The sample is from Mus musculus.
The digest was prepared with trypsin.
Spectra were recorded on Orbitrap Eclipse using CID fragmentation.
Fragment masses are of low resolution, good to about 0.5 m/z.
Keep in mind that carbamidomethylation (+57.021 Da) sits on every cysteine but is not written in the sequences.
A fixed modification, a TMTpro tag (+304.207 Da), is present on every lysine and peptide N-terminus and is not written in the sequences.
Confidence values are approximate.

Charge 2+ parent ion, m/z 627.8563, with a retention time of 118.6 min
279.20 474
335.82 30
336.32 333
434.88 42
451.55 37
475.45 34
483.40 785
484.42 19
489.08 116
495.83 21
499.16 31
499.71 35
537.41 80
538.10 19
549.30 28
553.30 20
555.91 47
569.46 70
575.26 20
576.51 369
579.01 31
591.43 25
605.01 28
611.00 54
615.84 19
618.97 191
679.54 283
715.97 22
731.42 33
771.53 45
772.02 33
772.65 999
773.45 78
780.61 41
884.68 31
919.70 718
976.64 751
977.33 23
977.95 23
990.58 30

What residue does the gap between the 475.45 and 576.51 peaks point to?
Between the peaks lies a gap of 101.06, matching threonine (T), for which the residue mass is 101.05.

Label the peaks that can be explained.
- 279.20: y2
- 336.32: y3
- 475.45: b2
- 483.40: y4
- 484.42: y4 isotope
- 576.51: b3
- 618.97: prec-H2O²⁺
- 679.54: y6
- 772.65: b5
- 773.45: b5 isotope
- 780.61: y7
- 919.70: b6
- 976.64: b7

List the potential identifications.
GLTPVFGPY
Est. probability: 99%

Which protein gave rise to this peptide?
Mesoderm-specific transcript protein (Mest, Q07646), residues 216 to 224.

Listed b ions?
b2, b3, b5, b6 and b7.

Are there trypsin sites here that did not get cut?
Count: 0.